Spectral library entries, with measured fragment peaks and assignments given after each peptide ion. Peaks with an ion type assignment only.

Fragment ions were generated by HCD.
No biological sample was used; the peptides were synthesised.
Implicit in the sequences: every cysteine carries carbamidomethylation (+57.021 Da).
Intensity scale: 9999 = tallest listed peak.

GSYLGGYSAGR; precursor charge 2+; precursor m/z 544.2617
127.050 = 203 <b2-H2O>,
136.076 = 9999 <imm Y>,
158.093 = 363 <y1-NH3>,
175.119 = 709 <y1>,
215.114 = 267 <y2-NH3>,
232.140 = 353 <y2>,
280.128 = 220 <a3>,
286.151 = 221 <y3-NH3>,
290.113 = 3008 <b3-H2O>,
303.178 = 312 <y3>,
308.123 = 684 <b3>,
373.183 = 242 <y4-NH3>,
390.210 = 715 <y4>,
553.273 = 673 <y5>,
610.294 = 1643 <y6>,
649.307 = 277 <y7-H2O>,
650.289 = 356 <y7-NH3>,
667.316 = 9535 <y7>,
780.400 = 2993 <y8>,
943.461 = 236 <y9>
Assignment confidence: 99%

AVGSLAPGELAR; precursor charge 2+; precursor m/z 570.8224
143.118 = 1658 <a2>,
171.113 = 1886 <b2>,
228.135 = 457 <b3>,
240.134 = 231 <internal GSL-H2O>,
258.145 = 236 <internal GSL>,
287.171 = 173 <a4>,
297.156 = 361 <b4-H2O>,
315.166 = 927 <b4>,
321.682 = 183 <y6^2+>,
329.182 = 1050 <internal GSLA>,
357.201 = 155 <y7^2+>,
359.240 = 174 <y3>,
400.259 = 382 <a5>,
410.240 = 1318 <b5-H2O>,
428.250 = 1456 <b5>,
471.293 = 797 <a6>,
476.765 = 266 <y10-H2O^2+>,
481.277 = 1825 <b6-H2O>,
485.770 = 840 <y10^2+>,
499.288 = 2678 <b6>,
535.304 = 239 <y11^2+>,
545.306 = 191 <y5>,
561.818 = 2092 <precursor-H2O^2+>,
642.357 = 9999 <y6>,
713.395 = 5048 <y7>,
826.479 = 1632 <y8>,
913.512 = 472 <y9>,
970.532 = 3584 <y10>
Assignment confidence: 99%

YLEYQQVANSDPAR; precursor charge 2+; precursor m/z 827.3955
136.076 = 2588 <imm Y>,
175.119 = 737 <y1>,
243.134 = 680 <internal LE>,
249.160 = 6088 <a2>,
277.154 = 5283 <b2>,
292.131 = 1025 <internal YQ>,
343.208 = 7343 <y3>,
403.160 = 925 <internal EYQ-H2O>,
406.197 = 4775 <b3>,
420.187 = 627 <internal YQQ>,
421.170 = 529 <internal EYQ>,
458.236 = 1261 <y4>,
534.262 = 1059 <y10-H2O^2+>,
541.262 = 768 <a4>,
545.265 = 1710 <y5>,
569.259 = 952 <b4>,
624.803 = 604 <y11^2+>,
659.312 = 4211 <y6>,
697.324 = 1172 <b5>,
730.348 = 9999 <y7>,
818.886 = 1898 <precursor-NH3^2+>,
825.381 = 1068 <b6>,
829.416 = 5380 <y8>,
924.449 = 1250 <b7>,
940.446 = 997 <y9-NH3>,
957.473 = 6913 <y9>,
995.472 = 635 <b8>,
1068.507 = 1164 <y10-NH3>,
1085.532 = 5429 <y10>,
1231.580 = 453 <y11-NH3>,
1248.599 = 4558 <y11>,
1360.598 = 668 <y12-NH3>,
1377.634 = 3274 <y12>
Assignment confidence: 99%